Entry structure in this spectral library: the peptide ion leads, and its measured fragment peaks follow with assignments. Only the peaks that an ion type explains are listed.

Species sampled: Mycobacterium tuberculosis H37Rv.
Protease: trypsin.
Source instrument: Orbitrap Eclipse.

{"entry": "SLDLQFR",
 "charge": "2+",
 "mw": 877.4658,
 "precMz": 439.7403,
 "peak_mz": [173.129, 678.362, 563.333, 175.119, 201.123, 450.249, 120.081, 322.188, 305.162, 229.118, 316.151, 158.093, 357.177],
 "int": [1.00, 0.88, 0.37, 0.26, 0.24, 0.15, 0.15, 0.11, 0.10, 0.06, 0.06, 0.06, 0.04],
 "ann": ["a2", "y5", "y4", "y1", "b2", "y3", "Imm-F", "y2", "y2-NH3", "int LD", "b3", "y1-NH3", "int DLQ"]}
Reliability: 99%

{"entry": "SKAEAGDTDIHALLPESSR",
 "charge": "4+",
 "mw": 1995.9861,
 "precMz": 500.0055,
 "peak_mz": [575.281, 598.782, 349.184, 288.144, 563.264, 478.227, 175.119, 110.071, 655.328, 988.452, 460.219, 262.151, 216.135, 875.378, 199.108],
 "int": [1.00, 0.88, 0.74, 0.74, 0.68, 0.67, 0.45, 0.39, 0.36, 0.27, 0.25, 0.21, 0.21, 0.18, 0.17],
 "ann": ["y5", "b12²⁺", "y3", "y5²⁺", "b11²⁺", "y4", "y1", "Imm-H", "b13²⁺", "b10", "y4-H2O", "y2", "b2", "b9", "b2-NH3"]}
Reliability: 99%

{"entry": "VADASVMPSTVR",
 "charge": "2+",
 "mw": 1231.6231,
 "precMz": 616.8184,
 "peak_mz": [690.359, 559.320, 876.457, 1062.518, 789.427, 175.119, 286.140, 947.494, 143.118, 542.290, 1133.554, 256.093, 171.113, 673.342, 274.104, 258.108, 158.093, 426.199],
 "int": [1.00, 0.96, 0.85, 0.63, 0.62, 0.53, 0.51, 0.41, 0.23, 0.21, 0.17, 0.15, 0.14, 0.12, 0.11, 0.10, 0.10, 0.09],
 "ann": ["y6", "y5", "y8", "y10", "y7", "y1", "b3", "y9", "a2", "y5-NH3", "y11", "int DAS-H2O", "b2", "y6-NH3", "int DAS", "int ADA", "y1-NH3", "b5-H2O"]}
Reliability: 99%

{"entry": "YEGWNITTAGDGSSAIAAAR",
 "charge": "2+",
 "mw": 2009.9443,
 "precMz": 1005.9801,
 "peak_mz": [1248.621, 803.438, 975.485, 1147.573, 1046.525, 175.119, 136.075, 1361.718, 350.136, 159.091, 293.114, 265.119, 918.463, 388.231, 358.149, 158.092, 650.254, 246.158],
 "int": [1.00, 0.70, 0.53, 0.51, 0.41, 0.37, 0.24, 0.22, 0.22, 0.21, 0.20, 0.18, 0.16, 0.12, 0.11, 0.11, 0.09, 0.08],
 "ann": ["y14", "y9", "y11", "y13", "y12", "y1", "Imm-Y", "y15", "b3", "Imm-W", "b2", "a2", "y10", "y4", "int GWN", "y1-NH3", "b5", "y2"]}
Reliability: 99%